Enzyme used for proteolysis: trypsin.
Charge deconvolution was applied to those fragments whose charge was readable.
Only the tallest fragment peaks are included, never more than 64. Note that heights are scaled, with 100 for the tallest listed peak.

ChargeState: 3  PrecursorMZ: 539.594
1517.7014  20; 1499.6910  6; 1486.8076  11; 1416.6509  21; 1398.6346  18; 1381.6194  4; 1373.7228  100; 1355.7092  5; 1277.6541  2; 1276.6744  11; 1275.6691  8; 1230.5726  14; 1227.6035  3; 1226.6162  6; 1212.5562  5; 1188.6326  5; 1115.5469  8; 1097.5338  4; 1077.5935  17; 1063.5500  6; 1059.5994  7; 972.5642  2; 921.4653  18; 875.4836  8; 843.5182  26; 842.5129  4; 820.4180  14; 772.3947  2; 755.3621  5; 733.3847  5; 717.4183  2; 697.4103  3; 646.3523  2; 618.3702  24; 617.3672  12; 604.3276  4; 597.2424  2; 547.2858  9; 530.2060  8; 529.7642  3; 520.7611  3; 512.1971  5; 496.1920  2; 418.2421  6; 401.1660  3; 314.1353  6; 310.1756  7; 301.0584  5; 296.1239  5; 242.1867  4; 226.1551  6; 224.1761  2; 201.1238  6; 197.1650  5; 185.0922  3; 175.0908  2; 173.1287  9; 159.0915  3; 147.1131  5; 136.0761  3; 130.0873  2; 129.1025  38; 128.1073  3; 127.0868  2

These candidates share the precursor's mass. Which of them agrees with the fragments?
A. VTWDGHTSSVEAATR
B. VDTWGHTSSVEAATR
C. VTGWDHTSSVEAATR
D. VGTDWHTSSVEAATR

(A)
Matching the b and y ions to the spectrum gives 12 for A, 9 for B, 10 for C and 8 for D.

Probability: 0.99
Interpreted peaks: 159.09 immonium W | 173.13 a2 | 201.12 b2 | 418.24 y4 | 496.19 internal WDGH | 520.76 y10-H2O 2+ | 529.76 y10 2+ | 547.29 y5 | 646.35 y6 | 733.38 y7 | 820.42 y8 | 921.47 y9 | 1097.53 y11-H2O | 1115.55 y11 | 1212.56 y12-H2O | 1230.57 y12 | 1398.63 y13-H2O | 1416.65 y13 | 1499.69 y14-H2O | 1517.70 y14